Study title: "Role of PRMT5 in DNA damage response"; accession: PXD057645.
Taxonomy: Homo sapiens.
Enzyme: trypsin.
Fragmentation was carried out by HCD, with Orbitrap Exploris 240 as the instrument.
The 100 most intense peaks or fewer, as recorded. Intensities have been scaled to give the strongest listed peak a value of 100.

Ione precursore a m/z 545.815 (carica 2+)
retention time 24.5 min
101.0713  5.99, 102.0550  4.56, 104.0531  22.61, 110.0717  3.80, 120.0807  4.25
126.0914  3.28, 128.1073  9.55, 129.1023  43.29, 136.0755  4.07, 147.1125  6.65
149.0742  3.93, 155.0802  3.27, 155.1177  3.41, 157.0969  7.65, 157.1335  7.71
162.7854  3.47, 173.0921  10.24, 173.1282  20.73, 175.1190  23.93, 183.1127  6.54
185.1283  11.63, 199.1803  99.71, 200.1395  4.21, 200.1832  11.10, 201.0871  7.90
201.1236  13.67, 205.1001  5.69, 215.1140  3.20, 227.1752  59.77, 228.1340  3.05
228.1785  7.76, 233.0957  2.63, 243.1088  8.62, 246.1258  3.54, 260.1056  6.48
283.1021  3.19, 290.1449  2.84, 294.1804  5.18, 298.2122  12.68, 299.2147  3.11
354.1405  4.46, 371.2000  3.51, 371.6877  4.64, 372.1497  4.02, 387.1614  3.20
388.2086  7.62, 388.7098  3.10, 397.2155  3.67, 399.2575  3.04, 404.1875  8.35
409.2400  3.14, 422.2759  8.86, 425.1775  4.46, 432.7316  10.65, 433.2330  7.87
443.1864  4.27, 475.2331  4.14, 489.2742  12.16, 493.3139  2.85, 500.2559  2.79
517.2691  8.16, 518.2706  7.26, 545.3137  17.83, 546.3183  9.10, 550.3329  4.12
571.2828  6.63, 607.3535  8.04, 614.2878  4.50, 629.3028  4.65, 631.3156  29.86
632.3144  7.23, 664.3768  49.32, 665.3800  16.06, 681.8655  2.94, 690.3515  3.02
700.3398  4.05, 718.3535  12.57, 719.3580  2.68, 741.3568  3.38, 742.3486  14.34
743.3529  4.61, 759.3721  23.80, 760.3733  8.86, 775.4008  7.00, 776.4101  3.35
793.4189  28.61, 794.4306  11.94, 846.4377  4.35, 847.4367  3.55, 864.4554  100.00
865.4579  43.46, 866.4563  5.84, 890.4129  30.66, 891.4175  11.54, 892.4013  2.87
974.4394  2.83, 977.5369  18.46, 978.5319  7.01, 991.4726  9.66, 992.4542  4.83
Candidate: ILAEGGGAKFK
Assignment confidence: firm, 99%
Elemental formula: C50H83N13O14; Cleavages seen: 10 of 10; Order taken from the database: none
Peak identities:
imm E 102.0550
imm F 120.0807
y1-H2O 129.1023
y1 147.1125
int. LA-CO 157.1335
int. AE-CO 173.0921
int. LA 185.1283
a2 199.1803
int. AK 200.1395
a2 iso1 200.1832
int. AE 201.0871
b2 227.1752
b2 iso1 228.1785
int. GGGA 243.1088
y2 294.1804
b3 298.2122
b3 iso1 299.2147
y8-H2O^2+ 388.2086
y8-H2O^2+ iso1 388.7098
y8^2+ 397.2155
b4-H2O 409.2400
y3 422.2759
y9^2+ 432.7316
y9^2+ iso1 433.2330
y10^2+ 489.2742
y4 493.3139
y5 550.3329
y6 607.3535
y7 664.3768
y7 iso1 665.3800
y8-H2O 775.4008
y8-H2O iso1 776.4101
y8 793.4189
y9-H2O 846.4377
y9-H2O iso1 847.4367
y9 864.4554
y9 iso1 865.4579
y9 iso2 866.4563
y10 977.5369
y10 iso1 978.5319